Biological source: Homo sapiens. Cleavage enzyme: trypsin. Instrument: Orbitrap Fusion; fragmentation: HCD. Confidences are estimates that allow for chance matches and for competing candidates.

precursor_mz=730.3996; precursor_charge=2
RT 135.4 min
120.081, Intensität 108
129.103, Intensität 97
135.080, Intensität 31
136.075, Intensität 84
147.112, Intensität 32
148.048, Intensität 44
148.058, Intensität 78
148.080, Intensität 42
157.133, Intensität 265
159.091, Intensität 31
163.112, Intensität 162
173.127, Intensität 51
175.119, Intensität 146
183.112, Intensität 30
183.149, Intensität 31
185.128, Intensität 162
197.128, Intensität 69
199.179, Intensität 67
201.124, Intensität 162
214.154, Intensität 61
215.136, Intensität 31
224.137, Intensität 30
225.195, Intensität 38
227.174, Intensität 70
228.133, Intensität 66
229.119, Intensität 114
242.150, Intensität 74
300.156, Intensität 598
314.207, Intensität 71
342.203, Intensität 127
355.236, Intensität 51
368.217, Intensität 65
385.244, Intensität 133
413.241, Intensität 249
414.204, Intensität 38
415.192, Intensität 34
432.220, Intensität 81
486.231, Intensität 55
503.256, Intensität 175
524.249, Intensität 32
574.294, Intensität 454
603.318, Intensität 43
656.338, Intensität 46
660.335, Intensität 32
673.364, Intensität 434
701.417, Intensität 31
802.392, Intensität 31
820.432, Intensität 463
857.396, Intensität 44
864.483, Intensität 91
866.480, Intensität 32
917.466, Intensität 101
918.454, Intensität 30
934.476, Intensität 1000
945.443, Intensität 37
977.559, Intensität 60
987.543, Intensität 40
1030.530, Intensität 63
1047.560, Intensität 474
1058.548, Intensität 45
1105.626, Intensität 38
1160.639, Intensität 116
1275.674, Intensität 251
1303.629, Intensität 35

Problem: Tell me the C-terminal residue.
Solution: That is arginine (R).

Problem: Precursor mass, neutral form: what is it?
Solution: The expression (m/z − 1.00728) × 2 evaluates to 1458.785 Da.

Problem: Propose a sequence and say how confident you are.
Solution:
1. AIDLLNFVAAQER - 0.99

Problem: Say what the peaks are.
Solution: F immonium 120.08, a2 157.13, y1 175.12, b2 185.13, internal-LL-28 199.18, internal-ID-28 201.12, internal-LL 227.17, internal-LN 228.13, internal-ID 229.12, internal-VAA 242.15, b3 300.16, internal-IDL 342.20, a4 385.24, b4 413.24, y3-17 415.19, y3 432.22, y4-17 486.23, y4 503.26, y5 574.29, y6-17 656.34, y6 673.36, y7 820.43, y8 934.48, y9-17 1030.53, y9 1047.56, y10 1160.64, y11 1275.67

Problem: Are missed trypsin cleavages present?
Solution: Zero.

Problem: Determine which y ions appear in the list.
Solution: y1, y3, y4, y5, y6, y7, y8, y9, y10 and y11.

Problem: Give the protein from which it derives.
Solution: Cystathionine beta-synthase (CBS, P35520), residues 536 to 548.